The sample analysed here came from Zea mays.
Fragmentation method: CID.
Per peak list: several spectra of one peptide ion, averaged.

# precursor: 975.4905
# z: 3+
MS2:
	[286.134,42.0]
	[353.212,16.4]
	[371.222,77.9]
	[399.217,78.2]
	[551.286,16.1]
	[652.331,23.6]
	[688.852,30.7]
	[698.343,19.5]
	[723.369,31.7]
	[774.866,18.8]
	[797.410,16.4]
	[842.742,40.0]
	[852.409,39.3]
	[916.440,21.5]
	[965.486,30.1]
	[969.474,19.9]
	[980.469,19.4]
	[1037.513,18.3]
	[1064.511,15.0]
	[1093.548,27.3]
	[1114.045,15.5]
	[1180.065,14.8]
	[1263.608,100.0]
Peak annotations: 1263.608 (y23 2+); 399.217 (b4); 371.222 (a4); 286.134 (b3); 852.409 (y7); 723.369 (y6); 688.852 (y12 2+); 965.486 (y8); 1093.548 (y9); 652.331 (y5); 916.440 (b18 2+); 969.474 (precursor-H2O 3+); 698.343 (b7); 980.469 (b19 2+); 774.866 (b15 2+); 797.410 (b8); 551.286 (y4); 1114.045 (y20 2+); 1064.511 (y19 2+)
Peptide matches:
  LDGLPAMVQAVHSNDPSVQLEATTQFR, probability 0.90
Modified residues: none
Calculated monoisotopic mass: 2923.4498 Da
Matched intensity: 88%